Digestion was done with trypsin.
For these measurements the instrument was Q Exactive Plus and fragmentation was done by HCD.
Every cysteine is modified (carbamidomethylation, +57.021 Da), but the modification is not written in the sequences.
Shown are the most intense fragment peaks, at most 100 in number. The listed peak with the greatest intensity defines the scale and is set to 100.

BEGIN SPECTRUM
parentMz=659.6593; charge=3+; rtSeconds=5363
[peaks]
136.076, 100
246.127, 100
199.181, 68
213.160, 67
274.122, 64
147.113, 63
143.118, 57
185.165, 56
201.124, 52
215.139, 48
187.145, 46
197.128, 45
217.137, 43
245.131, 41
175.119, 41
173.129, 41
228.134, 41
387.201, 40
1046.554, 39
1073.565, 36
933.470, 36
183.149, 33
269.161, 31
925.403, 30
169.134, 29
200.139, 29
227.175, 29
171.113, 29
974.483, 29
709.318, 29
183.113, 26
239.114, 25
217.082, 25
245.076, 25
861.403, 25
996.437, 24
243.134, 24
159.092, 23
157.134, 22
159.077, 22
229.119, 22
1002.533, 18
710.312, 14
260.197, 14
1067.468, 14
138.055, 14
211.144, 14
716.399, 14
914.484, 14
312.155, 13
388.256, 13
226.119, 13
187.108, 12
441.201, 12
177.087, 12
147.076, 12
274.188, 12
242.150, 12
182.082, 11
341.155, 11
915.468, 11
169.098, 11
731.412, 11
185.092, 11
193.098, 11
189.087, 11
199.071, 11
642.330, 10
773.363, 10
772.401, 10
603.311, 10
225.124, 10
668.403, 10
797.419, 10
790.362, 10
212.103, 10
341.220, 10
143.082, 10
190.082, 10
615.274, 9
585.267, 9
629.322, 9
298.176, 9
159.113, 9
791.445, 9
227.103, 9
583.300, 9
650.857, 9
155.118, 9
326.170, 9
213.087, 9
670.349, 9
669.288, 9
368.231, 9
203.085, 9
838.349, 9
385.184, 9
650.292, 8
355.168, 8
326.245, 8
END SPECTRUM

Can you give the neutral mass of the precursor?
1975.956 Da, where the mass equals 3 times (m/z − 1.00728).

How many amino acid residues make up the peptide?
Residue count: 18.

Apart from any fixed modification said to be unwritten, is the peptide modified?
Negative.

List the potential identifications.
VILPVDCIAASEFDDNAK [99%]

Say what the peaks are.
* 147.113 = y1
* 185.165 = a2
* 200.139 = y2-H2O
* 201.124 = y2-NH3
* 213.160 = b2
* 326.245 = b3
* 355.168 = y6²⁺
* 709.318 = y6
* 797.419 = b7
* 838.349 = y7
* 925.403 = y8
* 996.437 = y9
* 1067.468 = y10

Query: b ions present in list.
b2, b3 and b7.

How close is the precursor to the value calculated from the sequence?
The computed m/z is 659.6593; the error is therefore 0.0 ppm.

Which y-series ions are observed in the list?
y1, y6, y7, y8, y9 and y10.